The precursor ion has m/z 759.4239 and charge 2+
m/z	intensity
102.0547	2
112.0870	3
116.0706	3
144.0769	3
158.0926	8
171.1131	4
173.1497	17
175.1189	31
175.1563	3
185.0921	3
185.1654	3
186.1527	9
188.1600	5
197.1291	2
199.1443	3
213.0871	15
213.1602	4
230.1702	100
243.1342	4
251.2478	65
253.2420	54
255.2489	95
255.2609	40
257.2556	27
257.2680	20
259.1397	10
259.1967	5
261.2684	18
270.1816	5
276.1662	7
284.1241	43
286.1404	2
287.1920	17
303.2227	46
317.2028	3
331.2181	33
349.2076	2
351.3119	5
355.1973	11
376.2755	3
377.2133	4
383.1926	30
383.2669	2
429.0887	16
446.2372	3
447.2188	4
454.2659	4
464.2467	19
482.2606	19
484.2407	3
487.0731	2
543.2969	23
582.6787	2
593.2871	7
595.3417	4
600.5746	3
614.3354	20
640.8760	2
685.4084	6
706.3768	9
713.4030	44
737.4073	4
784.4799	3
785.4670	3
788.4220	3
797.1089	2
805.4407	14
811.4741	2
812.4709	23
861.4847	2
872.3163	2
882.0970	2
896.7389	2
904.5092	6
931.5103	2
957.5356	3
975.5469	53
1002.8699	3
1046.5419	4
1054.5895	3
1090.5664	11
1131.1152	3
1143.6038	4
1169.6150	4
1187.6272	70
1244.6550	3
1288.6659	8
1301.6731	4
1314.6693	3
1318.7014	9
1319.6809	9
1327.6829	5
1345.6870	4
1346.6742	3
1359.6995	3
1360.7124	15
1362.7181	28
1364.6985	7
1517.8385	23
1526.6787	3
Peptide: (tmt)-TPDAVVIESTTR [0.99]
Elemental formula: C62[13C]4H113N16[15N]O23
Calculated mass: 1516.8300 Da
Precursor error: +2.2 ppm
Share of listed intensity explained: 53%
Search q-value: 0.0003
Neutral mass: 1516.833 Da
Order taken from the database: none
Peaks accounted for:
  230.1702 intact tag
  1187.6272 y11
  975.5469 y9
  303.2227 a1
  713.4030 b5
  284.1241 int. PDA
  331.2181 b1
  175.1189 y1
  383.1926 int. PDAV
  543.2969 b3
  1517.8385 prec
  812.4709 b6
  614.3354 b4
  464.2467 y4
  482.2606 int. PDAVV
  805.4407 y7
  1090.5664 y10
  259.1397 y2-NH3
  706.3768 y6
  158.0926 y1-NH3
  593.2871 y5
  276.1662 y2
  904.5092 y8
  685.4084 a5
  270.1816 int. AVV
  377.2133 y3
  595.3417 int. PDAVVI
  447.2188 y4-NH3
  1169.6150 y11-H2O
  784.4799 a6
  788.4220 y7-NH3
  957.5356 y9-H2O
  1054.5895 b8
  446.2372 y4-H2O
  112.0870 R-NH3 immonium
  102.0547 E immonium
  383.2669 int. AVVI
  286.1404 int. DAV

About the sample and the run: Source organism: Cyprinodon variegatus. Protease used: trypsin. Data acquired on LTQ Orbitrap Elite.